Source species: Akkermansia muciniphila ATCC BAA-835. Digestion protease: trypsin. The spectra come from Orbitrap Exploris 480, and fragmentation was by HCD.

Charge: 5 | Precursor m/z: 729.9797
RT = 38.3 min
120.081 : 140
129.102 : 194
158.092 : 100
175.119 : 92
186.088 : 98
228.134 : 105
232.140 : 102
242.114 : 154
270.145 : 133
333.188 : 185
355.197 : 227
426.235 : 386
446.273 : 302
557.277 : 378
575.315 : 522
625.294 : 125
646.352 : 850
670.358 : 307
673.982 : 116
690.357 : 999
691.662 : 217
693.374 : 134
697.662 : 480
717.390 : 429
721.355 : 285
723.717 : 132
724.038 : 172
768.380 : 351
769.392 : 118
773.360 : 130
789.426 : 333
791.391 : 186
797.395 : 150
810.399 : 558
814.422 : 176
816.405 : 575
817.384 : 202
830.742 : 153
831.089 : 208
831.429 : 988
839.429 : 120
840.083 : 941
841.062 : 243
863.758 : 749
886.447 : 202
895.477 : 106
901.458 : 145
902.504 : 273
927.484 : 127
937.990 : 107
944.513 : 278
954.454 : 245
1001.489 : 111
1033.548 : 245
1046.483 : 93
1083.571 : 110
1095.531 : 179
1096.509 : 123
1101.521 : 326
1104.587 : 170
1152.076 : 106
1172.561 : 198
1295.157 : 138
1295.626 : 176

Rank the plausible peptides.
LREEMNIPVFHDDQHGTAVISGAALLNAAELTGR (probable)

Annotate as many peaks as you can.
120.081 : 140 [immonium F]
129.102 : 194 [unknown]
158.092 : 100 [y1-NH3]
175.119 : 92 [y1]
186.088 : 98 [internal NA]
228.134 : 105 [internal NI]
232.140 : 102 [y2]
242.114 : 154 [unknown]
270.145 : 133 [unknown]
333.188 : 185 [y3]
355.197 : 227 [unknown]
426.235 : 386 [unknown]
446.273 : 302 [y4]
557.277 : 378 [unknown]
575.315 : 522 [y5]
625.294 : 125 [unknown]
646.352 : 850 [y6]
670.358 : 307 [unknown]
673.982 : 116 [b17+++]
690.357 : 999 [unknown]
691.662 : 217 [unknown]
693.374 : 134 [unknown]
697.662 : 480 [b18+++]
717.390 : 429 [y7]
721.355 : 285 [unknown]
723.717 : 132 [unknown]
724.038 : 172 [unknown]
768.380 : 351 [b20+++]
769.392 : 118 [unknown]
773.360 : 130 [b6]
789.426 : 333 [unknown]
791.391 : 186 [unknown]
797.395 : 150 [b21+++]
810.399 : 558 [unknown]
814.422 : 176 [y8-NH3]
816.405 : 575 [b22+++]
817.384 : 202 [unknown]
830.742 : 153 [unknown]
831.089 : 208 [unknown]
831.429 : 988 [y8]
839.429 : 120 [unknown]
840.083 : 941 [b23+++]
841.062 : 243 [unknown]
863.758 : 749 [b24+++]
886.447 : 202 [b7]
895.477 : 106 [unknown]
901.458 : 145 [b25+++]
902.504 : 273 [unknown]
927.484 : 127 [y9-NH3]
937.990 : 107 [unknown]
944.513 : 278 [y9]
954.454 : 245 [unknown]
1001.489 : 111 [unknown]
1033.548 : 245 [unknown]
1046.483 : 93 [unknown]
1083.571 : 110 [unknown]
1095.531 : 179 [b19++]
1096.509 : 123 [unknown]
1101.521 : 326 [unknown]
1104.587 : 170 [unknown]
1152.076 : 106 [b20++]
1172.561 : 198 [unknown]
1295.157 : 138 [unknown]
1295.626 : 176 [unknown]

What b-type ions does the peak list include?
b6, b7, b17, b18, b19, b20, b21, b22, b23, b24 and b25.

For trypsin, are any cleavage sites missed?
Missed cleavage count: 1; located after R2.